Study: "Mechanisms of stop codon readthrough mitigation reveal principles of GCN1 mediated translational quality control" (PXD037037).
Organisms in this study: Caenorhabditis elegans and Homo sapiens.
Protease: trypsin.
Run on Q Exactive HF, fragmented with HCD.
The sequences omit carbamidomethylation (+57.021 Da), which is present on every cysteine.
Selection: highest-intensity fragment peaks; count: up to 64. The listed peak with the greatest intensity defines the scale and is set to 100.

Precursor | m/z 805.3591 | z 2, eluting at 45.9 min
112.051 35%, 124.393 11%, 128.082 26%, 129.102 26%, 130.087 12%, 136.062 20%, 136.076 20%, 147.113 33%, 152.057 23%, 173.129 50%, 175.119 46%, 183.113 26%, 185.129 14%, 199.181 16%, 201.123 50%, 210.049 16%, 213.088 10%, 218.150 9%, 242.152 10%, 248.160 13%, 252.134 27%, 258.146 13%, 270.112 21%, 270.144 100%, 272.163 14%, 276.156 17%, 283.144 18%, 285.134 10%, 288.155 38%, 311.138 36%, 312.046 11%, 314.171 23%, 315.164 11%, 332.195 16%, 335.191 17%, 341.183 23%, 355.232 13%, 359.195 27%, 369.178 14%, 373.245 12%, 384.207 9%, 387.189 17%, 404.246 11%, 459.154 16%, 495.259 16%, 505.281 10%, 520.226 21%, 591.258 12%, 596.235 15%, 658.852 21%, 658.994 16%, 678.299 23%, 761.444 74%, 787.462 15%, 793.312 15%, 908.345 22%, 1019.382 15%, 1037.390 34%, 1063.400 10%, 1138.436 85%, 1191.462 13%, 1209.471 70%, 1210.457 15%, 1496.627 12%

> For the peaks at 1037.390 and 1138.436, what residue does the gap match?
The two peaks differ by 101.046; this matches threonine (T), residue mass 101.048.

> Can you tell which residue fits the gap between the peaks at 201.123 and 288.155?
Spacing 87.032 -> serine (S), residue mass 87.032.

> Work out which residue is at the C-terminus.
It is lysine (K).

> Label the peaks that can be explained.
147.113	y1
276.156	y2
520.226	y4
591.258	y5
678.299	y6
793.312	y7
908.345	y8
1037.390	y9
1138.436	y10
1209.471	y11
1496.627	y14
201.123	b2
288.155	b3
129.102	y1-H2O
130.087	y1-NH3
258.146	y2-H2O
387.189	y3-H2O
1019.382	y9-H2O
1191.462	y11-H2O
596.235	y11-H2O(2+)
183.113	b2-H2O
270.144	b3-H2O
173.129	a2
185.129	internal LA
272.163	internal SLA
359.195	internal SSLA

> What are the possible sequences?
1. LSSLATEDDSADEEK [0.99]

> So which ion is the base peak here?
The signal at m/z 270.144 corresponds to b3-H2O, namely the first 3 residues (LSS), charge 1+ after loss of water.